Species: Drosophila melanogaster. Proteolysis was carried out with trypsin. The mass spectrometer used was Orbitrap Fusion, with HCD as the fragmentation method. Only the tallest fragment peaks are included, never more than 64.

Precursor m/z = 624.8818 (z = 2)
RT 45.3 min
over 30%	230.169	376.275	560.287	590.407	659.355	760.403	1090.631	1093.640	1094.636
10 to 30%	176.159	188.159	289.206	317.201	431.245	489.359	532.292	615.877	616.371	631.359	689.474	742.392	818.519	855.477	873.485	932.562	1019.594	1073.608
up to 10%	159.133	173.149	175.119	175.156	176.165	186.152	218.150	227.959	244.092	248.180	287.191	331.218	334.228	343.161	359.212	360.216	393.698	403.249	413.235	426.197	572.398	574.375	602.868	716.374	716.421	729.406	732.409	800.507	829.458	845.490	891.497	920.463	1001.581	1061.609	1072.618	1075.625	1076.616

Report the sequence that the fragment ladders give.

For the precursor at m/z 624.8818 in charge state 2+, the neutral mass is 1247.749 Da.

We read the y series from the C-terminus, starting from water plus a proton (19.018):
y1 376.275: +357.257 = K(+229.16)
y2 489.359: +113.084 = L/I
y3 590.407: +101.048 = T
y4 689.474: +99.067 = V
y5 818.519: +129.045 = E
y6 932.562: +114.043 = N
Step from the last y ion to MH+: 316.19 = S with the terminal +229.16

b ladder, starting at 1.007 for a proton, read from the N-terminus:
b1 317.201: +316.194 = S with the terminal +229.16
b2 431.245: +114.044 = N
b3 560.287: +129.042 = E
b4 659.355: +99.068 = V
b5 760.403: +101.048 = T
b6 873.485: +113.082 = L/I
Subtract the last b ion from the whole peptide (MH+, less water): 357.26 = K(+229.16)

Answer: the peptide is [TMT6plex]-SNEVTIK[TMT6plex], with calculated mass 1247.749 Da. The mass differences alone cannot distinguish L from I.

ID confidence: 99%
Ion assignments:
230.169	tag ion
244.092	internal-NE
289.206	a1
317.201	b1
343.161	internal-NEV
376.275	y1
403.249	a2
413.235	b2-H2O
431.245	b2
489.359	y2
532.292	a3
560.287	b3
572.398	y3-H2O
590.407	y3
615.877	precursor-H2O^2
616.371	precursor-NH3^2
631.359	a4
659.355	b4
689.474	y4
732.409	a5
742.392	b5-H2O
760.403	b5
800.507	y5-H2O
818.519	y5
845.490	a6
855.477	b6-H2O
873.485	b6
932.562	y6